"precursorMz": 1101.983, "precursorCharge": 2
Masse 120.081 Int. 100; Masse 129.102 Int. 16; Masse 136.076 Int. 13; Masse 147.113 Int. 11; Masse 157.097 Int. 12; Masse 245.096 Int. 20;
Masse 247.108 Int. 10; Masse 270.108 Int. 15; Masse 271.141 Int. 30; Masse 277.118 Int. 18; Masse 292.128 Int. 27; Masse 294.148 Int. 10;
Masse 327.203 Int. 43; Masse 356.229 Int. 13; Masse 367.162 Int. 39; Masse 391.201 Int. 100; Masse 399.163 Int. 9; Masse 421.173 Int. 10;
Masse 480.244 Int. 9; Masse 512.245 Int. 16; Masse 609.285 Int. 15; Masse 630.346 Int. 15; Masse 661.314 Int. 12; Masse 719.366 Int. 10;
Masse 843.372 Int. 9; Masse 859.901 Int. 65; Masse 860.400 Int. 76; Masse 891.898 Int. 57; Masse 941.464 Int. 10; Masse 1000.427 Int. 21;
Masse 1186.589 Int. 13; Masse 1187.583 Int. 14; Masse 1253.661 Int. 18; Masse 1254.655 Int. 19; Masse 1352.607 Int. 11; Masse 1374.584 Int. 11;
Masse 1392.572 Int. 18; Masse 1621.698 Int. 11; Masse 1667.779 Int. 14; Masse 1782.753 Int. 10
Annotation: y(1) +K (147.113), y(2) +M[+15.9949] (294.148), y(3) +P (391.201), y(14)++ (843.372), y(15)++ +P (891.898), b(3) +SGF (292.128), b(4) +E (421.173), y(1)-H2O (129.102), y(3)-CH4SO (327.203), y(15)-CH4SO++ (859.901), int(PGD) (270.108), int(PPGD) (367.162), int(PPGDI) (480.244), int(PPGDIE) (609.285), immonium F (120.081), immonium Y (136.076), y(15)-CH4SO++ isotope (860.400)
Leading candidate: SGFEPPGDIEFEDYTQPM[+15.9949]K [fairly high]
Intensity explained: 65%
Cleavages seen: 6 of 18
Protein: Formin-binding protein 1 (FNBP1, Q96RU3)
Location: 274-292
Observed mass: 2201.951 Da
Order taken from the database: S1-F3, P6-Q16
Further peaks fit a co-eluting peptide: SSSHLPANSQDVQGYITNQSPESIVEEAQGK/3 at m/z 1100.86, with b(4) (399.163), b(5) (512.245), y(6) (661.314), y(11) (1186.589)

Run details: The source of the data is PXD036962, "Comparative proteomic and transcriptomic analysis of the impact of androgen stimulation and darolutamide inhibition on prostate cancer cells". The sample was obtained from Homo sapiens. Recorded for this sample: strain: VCaP; material: prostate cancer cell line. enzyme=trypsin. Spectra were acquired by HCD fragmentation; the instrument was Q Exactive Plus.